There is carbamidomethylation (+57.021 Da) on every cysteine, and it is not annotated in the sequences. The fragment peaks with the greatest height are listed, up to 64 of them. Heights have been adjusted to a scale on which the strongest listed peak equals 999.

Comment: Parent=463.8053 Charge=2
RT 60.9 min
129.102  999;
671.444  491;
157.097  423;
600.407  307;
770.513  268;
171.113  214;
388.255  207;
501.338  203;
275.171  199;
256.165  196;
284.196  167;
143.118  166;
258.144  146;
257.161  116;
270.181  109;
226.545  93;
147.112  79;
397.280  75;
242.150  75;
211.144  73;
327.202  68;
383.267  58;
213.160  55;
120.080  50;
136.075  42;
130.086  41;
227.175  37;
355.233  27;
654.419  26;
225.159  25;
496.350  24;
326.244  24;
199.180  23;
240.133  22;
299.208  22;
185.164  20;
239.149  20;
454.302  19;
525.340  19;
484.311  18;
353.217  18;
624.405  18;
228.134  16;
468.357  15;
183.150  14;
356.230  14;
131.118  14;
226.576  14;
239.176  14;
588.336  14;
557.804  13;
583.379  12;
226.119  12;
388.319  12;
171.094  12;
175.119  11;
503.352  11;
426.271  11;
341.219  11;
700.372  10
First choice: NIVVLIKQ
Confidence: 0.98
Mods: none; Molecular formula: C43H79N11O11; Monoisotopic mass: 925.5961 Da; Precursor error: -0.0 ppm; Share of listed intensity explained: 24%; Source protein: Electron transfer flavoprotein, beta subunit (Ferpe_0709, H9UBD9); Protein positions: 2-9; Protein's organism: Fervidobacterium pennivorans
Fragment assignments:
* 228.134 = b(2)
* 257.161 = y(2)-H2O
* 258.144 = y(2)-NH3
* 275.171 = y(2)
* 299.208 = a(3)
* 326.244 = int VLI
* 327.202 = b(3)
* 388.255 = y(3)
* 426.271 = b(4)
* 484.311 = y(4)-NH3
* 501.338 = y(4)
* 583.379 = y(5)-NH3
* 600.407 = y(5)

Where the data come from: Sample source (organism): Fervidobacterium pennivorans DSM 9078. Conditions of this sample: strain: DSM 9078; genome: CP003260. Proteolysis: trypsin. Measured on Orbitrap Exploris 480.